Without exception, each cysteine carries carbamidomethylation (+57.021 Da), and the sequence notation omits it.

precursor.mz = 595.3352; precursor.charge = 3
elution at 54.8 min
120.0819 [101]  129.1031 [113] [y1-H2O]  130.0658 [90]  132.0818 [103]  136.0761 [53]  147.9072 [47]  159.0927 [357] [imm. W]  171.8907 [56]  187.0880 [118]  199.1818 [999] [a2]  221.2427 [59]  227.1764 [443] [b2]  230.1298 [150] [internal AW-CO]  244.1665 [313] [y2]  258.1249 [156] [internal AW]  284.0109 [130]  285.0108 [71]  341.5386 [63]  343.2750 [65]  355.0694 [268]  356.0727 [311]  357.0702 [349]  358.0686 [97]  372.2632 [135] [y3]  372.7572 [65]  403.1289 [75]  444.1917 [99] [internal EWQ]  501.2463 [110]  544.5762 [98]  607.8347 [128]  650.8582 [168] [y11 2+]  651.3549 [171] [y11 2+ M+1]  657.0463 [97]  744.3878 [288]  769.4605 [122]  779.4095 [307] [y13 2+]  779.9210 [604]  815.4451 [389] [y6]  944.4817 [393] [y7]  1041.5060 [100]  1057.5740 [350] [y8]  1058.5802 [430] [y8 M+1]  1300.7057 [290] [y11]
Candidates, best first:
1. LLAWSGVLEWQEKPK, secure
Elemental formula: C85H130N20O22
Precursor error: +9.5 ppm
Bond coverage: 7 of 14
Taxon: Homo sapiens
Neutral mass: 1782.984 Da
Order not shown by the fragments: A3-W4, S5-V7, W10-E12, P14-K15

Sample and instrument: The sample was sourced from Homo sapiens. Protein cleavage by trypsin. Fragmentation was carried out by HCD.